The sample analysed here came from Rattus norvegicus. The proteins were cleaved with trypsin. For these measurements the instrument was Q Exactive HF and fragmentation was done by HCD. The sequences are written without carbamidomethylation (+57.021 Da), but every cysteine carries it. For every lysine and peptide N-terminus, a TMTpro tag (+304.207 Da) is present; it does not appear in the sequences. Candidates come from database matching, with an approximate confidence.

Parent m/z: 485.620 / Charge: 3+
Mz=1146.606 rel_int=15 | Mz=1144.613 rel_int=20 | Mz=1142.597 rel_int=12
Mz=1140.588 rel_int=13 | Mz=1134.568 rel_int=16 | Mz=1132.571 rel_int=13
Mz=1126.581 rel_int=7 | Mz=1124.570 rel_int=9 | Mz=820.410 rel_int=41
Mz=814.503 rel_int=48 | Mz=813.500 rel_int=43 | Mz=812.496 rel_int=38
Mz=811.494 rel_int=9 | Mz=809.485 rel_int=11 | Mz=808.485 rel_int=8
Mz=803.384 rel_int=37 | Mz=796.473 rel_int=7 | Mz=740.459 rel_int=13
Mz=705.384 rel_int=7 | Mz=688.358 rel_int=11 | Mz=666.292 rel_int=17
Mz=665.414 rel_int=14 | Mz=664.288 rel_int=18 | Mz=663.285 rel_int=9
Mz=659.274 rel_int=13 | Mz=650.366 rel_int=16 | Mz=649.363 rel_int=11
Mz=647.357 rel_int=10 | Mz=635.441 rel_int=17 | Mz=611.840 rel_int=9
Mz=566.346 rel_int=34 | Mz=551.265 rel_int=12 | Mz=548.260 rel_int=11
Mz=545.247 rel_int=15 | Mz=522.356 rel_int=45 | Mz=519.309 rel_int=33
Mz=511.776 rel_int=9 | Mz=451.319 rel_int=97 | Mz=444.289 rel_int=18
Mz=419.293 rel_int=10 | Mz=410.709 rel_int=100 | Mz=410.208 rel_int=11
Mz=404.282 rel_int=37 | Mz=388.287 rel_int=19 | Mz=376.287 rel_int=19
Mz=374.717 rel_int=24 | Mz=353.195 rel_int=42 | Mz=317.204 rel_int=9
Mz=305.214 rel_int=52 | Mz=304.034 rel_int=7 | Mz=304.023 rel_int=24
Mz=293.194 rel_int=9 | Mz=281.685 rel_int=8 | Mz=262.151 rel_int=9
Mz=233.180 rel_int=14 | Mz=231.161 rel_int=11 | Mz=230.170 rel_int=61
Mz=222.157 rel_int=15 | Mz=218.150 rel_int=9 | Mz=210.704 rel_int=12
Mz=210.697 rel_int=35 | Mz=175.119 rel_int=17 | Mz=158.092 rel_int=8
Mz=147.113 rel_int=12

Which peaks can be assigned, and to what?
* 231.16 = b1^2
* 305.21 = whole tag
* 353.20 = b3^2
* 410.71 = b4^2
* 451.32 = y1
* 522.36 = y2
* 635.44 = y3
* 688.36 = b3-NH3
* 705.38 = b3
* 803.38 = b4-NH3
* 820.41 = b4

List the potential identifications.
REDDIAK - 0.99

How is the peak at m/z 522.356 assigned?
The ion y2 gives the peak at m/z 522.356; it corresponds to the last 2 residues (AK), charge 1+.

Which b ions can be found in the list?
b1, b3 and b4.